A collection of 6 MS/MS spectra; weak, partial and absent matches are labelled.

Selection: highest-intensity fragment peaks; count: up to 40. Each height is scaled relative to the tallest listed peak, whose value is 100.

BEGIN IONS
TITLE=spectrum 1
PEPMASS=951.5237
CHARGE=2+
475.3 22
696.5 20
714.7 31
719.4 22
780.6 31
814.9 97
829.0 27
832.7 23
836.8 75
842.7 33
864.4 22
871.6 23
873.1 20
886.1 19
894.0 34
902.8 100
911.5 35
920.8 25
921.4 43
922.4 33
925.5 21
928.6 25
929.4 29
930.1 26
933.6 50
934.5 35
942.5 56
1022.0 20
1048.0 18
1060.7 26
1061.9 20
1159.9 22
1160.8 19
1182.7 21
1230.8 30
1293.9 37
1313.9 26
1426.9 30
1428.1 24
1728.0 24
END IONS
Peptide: SGERLQALTLLMIHYR selected as M+1
Confidence: very strong, 99%
Identified fragments: 475.3 (y3); 719.4 (y5); 814.9 (y13^2+); 832.7 (y6); 864.4 (b15^2+); 928.6 (y7-17 or a9); 942.5 (precursor-18^2+); 1159.9 (y9); 1160.8 (y9 13C); 1182.7 (b11); 1230.8 (y10); 1313.9 (b12); 1426.9 (b13); 1428.1 (b13 13C)

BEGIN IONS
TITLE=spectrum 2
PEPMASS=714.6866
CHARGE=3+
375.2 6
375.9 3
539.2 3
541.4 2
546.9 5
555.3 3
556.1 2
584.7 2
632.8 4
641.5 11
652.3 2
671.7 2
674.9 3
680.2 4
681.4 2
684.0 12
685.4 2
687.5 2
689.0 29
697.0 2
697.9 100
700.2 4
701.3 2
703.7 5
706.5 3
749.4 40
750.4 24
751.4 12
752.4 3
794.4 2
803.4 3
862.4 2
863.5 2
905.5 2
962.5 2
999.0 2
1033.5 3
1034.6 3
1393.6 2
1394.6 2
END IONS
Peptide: IDRYTQQGFGNLPIC(pam)M(ox)AK
Confidence: weak, 40%
Next best: anything else (weak, 60%)
Identified fragments: 375.2 (y6^2+); 539.2 (y4); 555.3 (b9^2+); 749.4 (y6); 750.4 (y6 13C); 862.4 (y7); 863.5 (y7 13C); 905.5 (b7); 1033.5 (y9); 1393.6 (b12); 1394.6 (b12 13C)

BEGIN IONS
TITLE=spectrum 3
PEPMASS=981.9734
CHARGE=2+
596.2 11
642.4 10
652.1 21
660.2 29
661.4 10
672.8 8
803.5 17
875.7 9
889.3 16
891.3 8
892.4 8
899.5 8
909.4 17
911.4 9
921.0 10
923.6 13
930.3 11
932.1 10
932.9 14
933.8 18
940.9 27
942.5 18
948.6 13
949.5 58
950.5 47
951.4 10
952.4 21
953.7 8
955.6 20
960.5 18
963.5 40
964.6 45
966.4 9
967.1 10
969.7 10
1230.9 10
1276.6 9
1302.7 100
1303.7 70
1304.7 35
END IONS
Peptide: SPM(ox)QAEPPPAHPAAAASTSK selected as M+1
Confidence: moderate, 75%
Next best: anything else (very weak, 25%)
Identified fragments: 642.4 (b6-18); 652.1 (y14^2+); 660.2 (b6); 661.4 (b6 13C); 803.5 (y9); 923.6 (a9 or y10-17); 1302.7 (y14); 1303.7 (y14 13C)

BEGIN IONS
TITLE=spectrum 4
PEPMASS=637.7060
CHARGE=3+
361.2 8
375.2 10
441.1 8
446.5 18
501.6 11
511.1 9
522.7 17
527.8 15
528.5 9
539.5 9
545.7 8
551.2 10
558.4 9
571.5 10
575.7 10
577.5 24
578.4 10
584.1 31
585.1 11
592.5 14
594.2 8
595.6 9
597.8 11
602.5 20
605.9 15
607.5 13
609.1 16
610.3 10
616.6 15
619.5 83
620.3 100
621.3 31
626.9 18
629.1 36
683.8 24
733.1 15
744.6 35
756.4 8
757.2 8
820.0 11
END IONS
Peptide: C(cam)RASGLVPNVVVLVATVR selected as M+1
Confidence: moderate, 80%
Next best: anything else (very weak, 20%)
Identified fragments: 375.2 (y3); 527.8 (b10^2+); 577.5 (b11^2+); 584.1 (y11^2+); 626.9 (b12^2+); 733.1 (b14^2+); 744.6 (b7)

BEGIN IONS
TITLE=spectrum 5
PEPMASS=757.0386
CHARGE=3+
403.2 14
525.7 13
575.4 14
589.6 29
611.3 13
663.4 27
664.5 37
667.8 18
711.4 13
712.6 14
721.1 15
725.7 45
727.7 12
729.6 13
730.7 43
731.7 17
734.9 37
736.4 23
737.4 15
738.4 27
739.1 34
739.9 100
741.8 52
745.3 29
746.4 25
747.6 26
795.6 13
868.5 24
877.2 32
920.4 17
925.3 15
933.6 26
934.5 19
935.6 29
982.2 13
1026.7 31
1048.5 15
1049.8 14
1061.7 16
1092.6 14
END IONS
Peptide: no confident match

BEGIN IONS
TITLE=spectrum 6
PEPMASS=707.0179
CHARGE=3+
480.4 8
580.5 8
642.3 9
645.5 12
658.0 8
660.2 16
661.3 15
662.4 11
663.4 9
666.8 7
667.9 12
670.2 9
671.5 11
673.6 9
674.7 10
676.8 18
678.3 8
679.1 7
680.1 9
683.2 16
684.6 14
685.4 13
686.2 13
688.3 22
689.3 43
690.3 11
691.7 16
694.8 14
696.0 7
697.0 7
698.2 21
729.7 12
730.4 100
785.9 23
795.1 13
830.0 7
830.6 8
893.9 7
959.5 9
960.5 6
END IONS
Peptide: SPM(ox)QAEPPPAHPAAAASTSKR selected as M+1
Confidence: very weak, 30%
Next best: anything else (moderate, 70%)
Identified fragments: 480.4 (y10^2+); 580.5 (b11^2+); 642.3 (b6-18); 660.2 (b6); 730.4 (y15^2+); 830.0 (y17^2+); 893.9 (y18^2+); 959.5 (y10); 960.5 (y10 13C)

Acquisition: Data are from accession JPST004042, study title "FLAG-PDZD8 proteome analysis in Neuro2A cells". Sample: Mus musculus. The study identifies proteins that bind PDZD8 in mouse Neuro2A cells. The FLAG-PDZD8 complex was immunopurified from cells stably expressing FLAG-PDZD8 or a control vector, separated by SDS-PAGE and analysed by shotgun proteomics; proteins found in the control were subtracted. FLAG immunoprecipitation from whole cell extracts, SDS-PAGE with silver staining, in-gel digestion implied, shotgun LC-MS/MS on an LTQ Orbitrap. For digestion, trypsin was used. Note that the instrument was LTQ Orbitrap. Low-resolution MS/MS; allow 0.5 m/z on fragment masses.